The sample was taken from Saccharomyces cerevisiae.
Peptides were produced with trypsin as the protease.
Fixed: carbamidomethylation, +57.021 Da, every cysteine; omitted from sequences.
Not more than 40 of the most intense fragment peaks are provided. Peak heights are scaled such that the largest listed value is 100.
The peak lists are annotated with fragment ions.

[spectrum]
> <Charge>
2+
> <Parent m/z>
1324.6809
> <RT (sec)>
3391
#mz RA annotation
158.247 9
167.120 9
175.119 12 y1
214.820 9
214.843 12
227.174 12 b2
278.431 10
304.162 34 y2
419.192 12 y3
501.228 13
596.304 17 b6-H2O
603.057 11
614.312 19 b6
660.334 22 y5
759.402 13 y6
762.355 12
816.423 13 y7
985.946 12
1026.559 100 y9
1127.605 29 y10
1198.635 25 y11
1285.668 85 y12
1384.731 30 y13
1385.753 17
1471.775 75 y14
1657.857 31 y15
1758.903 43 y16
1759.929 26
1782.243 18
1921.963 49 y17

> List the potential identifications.
LLSGDQIYTWSVSATPIGVLQDER (confidence 0.99)